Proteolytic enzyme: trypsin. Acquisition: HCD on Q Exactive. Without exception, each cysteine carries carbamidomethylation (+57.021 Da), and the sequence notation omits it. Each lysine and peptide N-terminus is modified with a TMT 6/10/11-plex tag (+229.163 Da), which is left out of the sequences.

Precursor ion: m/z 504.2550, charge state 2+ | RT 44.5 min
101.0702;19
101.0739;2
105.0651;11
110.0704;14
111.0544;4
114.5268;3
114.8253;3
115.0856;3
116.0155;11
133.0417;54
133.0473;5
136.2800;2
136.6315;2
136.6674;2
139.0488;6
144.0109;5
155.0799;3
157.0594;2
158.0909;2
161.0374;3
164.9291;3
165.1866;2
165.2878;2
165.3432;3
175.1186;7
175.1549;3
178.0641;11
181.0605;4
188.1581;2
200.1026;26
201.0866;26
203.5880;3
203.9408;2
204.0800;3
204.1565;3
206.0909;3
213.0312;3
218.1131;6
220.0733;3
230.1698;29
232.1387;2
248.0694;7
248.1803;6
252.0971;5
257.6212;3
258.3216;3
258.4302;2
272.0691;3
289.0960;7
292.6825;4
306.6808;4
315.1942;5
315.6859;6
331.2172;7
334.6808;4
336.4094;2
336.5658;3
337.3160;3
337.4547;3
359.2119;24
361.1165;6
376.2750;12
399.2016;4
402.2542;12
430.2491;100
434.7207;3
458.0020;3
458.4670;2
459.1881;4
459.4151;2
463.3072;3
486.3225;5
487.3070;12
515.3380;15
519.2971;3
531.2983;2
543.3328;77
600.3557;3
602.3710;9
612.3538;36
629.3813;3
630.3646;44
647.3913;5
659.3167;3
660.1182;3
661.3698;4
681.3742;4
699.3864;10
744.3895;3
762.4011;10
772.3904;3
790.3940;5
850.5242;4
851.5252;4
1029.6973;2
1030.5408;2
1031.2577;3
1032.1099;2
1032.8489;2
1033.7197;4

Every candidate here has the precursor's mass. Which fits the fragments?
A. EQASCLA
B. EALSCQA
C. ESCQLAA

Answer: B (EALSCQA).

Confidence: 90%
Peak assignments: [(218.1131, "y2"), (359.2119, "b1"), (430.2491, "b2"), (543.3328, "b3"), (630.3646, "b4"), (790.3940, "b5"), (200.1026, "y2-H2O"), (201.0866, "y2-NH3"), (361.1165, "y3-NH3"), (612.3538, "b4-H2O"), (772.3904, "b5-H2O"), (331.2172, "a1"), (402.2542, "a2"), (515.3380, "a3"), (602.3710, "a4"), (762.4011, "a5"), (220.0733, "int. SC-CO"), (248.0694, "int. SC"), (289.0960, "int. CQ"), (101.0702, "immonium Q"), (133.0417, "immonium C(cam)"), (230.1698, "cleaved tag")]